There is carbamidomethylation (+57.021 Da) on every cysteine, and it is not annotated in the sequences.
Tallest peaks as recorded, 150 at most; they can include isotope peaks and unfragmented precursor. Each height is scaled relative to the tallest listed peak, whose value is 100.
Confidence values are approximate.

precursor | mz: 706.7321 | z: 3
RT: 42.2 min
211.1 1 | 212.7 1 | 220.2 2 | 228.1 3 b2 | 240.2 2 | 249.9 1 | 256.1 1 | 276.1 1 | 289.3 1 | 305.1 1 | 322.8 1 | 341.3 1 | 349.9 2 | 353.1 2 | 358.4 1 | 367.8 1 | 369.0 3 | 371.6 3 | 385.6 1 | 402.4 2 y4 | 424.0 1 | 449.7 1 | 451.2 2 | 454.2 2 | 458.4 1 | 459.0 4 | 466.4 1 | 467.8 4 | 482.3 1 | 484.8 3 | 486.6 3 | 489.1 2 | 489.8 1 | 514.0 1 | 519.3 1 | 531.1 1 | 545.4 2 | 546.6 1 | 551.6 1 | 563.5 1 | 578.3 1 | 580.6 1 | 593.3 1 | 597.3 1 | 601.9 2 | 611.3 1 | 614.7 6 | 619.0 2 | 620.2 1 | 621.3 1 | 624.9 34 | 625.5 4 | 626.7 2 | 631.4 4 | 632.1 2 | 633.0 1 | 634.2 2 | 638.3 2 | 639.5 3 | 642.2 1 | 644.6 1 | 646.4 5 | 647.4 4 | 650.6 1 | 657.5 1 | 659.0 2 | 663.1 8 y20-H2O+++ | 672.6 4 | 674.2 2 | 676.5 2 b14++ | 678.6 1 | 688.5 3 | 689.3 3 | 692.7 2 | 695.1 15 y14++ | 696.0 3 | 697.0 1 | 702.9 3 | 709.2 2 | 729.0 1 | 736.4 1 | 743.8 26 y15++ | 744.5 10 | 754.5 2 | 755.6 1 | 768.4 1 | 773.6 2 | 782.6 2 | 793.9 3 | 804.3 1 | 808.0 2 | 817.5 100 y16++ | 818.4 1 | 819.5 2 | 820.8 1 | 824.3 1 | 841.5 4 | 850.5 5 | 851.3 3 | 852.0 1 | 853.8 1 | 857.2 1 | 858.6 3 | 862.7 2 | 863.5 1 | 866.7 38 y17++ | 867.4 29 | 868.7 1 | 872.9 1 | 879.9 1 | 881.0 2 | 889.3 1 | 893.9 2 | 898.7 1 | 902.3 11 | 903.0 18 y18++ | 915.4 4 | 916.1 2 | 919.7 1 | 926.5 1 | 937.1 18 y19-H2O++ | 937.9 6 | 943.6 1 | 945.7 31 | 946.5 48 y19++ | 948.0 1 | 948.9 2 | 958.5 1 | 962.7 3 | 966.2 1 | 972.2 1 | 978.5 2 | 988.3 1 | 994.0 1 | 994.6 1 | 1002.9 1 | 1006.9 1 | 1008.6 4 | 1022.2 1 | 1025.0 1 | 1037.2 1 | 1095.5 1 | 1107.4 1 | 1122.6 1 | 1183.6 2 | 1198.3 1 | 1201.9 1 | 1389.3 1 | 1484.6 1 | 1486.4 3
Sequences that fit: {"LNSAVFPGIQGGPLEHVIAAK": "99%"}
PTMs: none
Elemental formula: C97H156N26O27
Error: +5.3 ppm
Matched intensity: 45%
Bond coverage: 8 of 20
Organism: Trichococcus patagoniensis

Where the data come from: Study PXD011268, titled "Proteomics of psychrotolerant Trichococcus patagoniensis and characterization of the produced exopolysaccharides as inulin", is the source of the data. Sample: Trichococcus patagoniensis. Recorded for this sample: strain: DSM 18806T; material: cells; treatment: growth at 30 °C; extract: French press lysate, in-gel tryptic digest; fraction: gel slice c. Proteolysis was carried out with trypsin. The instrument was LTQ Orbitrap, and the fragmentation method was CID. Fragment m/z values are accurate only to about 0.5.